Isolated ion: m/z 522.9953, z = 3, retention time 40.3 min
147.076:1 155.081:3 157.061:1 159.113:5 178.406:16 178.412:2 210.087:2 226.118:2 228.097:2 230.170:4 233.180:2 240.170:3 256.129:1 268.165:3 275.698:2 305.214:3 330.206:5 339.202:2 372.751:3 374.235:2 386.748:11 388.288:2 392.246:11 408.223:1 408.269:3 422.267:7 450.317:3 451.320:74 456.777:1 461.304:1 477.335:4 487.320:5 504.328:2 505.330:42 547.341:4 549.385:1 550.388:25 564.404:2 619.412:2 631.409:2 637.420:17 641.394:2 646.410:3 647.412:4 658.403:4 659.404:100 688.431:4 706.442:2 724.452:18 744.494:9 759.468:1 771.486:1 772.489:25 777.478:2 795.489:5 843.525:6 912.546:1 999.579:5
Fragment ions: 451.320: y1 | 550.388: y2 | 275.698: y2(2+) | 637.420: y3 | 724.452: y4 | 795.489: y5 | 392.246: b1 | 505.330: b2 | 659.404: b4 | 772.489: b5 | 843.525: b6 | 619.412: y3-H2O | 706.442: y4-H2O | 777.478: y5-H2O | 487.320: b2-H2O | 641.394: b4-H2O | 912.546: b7-H2O | 999.579: b8-H2O | 477.335: a2 | 631.409: a4 | 744.494: a5 | 155.081: int. PG | 268.165: int. LPG | 339.202: int. PGLA | 305.214: cleaved tag
Peptide call: (tmtpro)-SLPGLASSVK(tmtpro) (firm)
Modified residues: a TMTpro tag on the N-terminus and a TMTpro tag on K10; Chemical formula: C58[13C]14H125N13[15N]4O20; Monoisotopic mass: 1565.9638 Da; Precursor mass error: +0.2 ppm; Intensity explained: 77%; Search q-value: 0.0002; Protein: Probable ATP-dependent RNA helicase DDX28 (DDX28, Q9NUL7); Protein positions: 524-533; Measured neutral mass: 1565.964 Da; Stretches of unproven order: P3-G4

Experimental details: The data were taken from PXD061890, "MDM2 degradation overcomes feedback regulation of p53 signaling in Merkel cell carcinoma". The specimen is from Homo sapiens. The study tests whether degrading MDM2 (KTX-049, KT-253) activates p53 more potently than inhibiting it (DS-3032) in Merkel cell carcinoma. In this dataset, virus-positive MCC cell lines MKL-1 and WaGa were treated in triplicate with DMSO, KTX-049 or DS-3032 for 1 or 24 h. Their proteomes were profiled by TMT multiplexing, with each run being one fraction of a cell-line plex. Enzymatic digestion was performed using trypsin. The fragmentation method was HCD, and the measurements were made on Orbitrap Fusion Lumos.